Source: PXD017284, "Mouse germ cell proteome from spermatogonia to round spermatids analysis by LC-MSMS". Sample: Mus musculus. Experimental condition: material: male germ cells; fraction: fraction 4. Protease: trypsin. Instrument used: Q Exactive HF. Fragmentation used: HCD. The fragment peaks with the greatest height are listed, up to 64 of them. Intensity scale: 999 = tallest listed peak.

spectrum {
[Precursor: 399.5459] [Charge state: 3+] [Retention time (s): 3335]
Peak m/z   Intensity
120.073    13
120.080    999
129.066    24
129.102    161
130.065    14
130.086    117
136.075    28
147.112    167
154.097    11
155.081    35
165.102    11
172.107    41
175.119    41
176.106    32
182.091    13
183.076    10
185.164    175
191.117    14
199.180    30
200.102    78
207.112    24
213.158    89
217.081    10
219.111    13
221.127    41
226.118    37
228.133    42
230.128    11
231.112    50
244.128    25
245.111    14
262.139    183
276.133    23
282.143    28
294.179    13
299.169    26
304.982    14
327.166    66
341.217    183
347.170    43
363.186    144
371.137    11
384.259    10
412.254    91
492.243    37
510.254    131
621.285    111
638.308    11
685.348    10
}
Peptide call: LVQAFQFTDK 0.99
Calculated mass: 1195.6237 Da | Precursor mass error: -6.6 ppm | Share of listed intensity explained: 84% | Backbone bonds with an ion: 8 of 9 | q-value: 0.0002 | Species: Mus musculus | Neutral mass: 1195.616 Da | Residues whose order the peaks leave open: L1-V2
Peak annotations:
m/z 120.080: imm. F
m/z 341.217: b3
m/z 262.139: y2
m/z 185.164: a2
m/z 147.112: y1
m/z 129.102: y1-H2O
m/z 363.186: y3
m/z 510.254: y4
m/z 130.086: y1-NH3
m/z 621.285: y5-NH3
m/z 412.254: b4
m/z 213.158: b2
m/z 200.102: int. QA
m/z 347.170: int. QAF
m/z 228.133: int. VQ
m/z 172.107: int. QA-CO
m/z 492.243: y4-H2O
m/z 299.169: int. VQA
m/z 244.128: y2-H2O
m/z 276.133: int. FQ
m/z 191.117: int. AF-CO
m/z 245.111: y2-NH3
m/z 219.111: int. AF
m/z 638.308: y5
m/z 384.259: a4
m/z 217.081: int. TD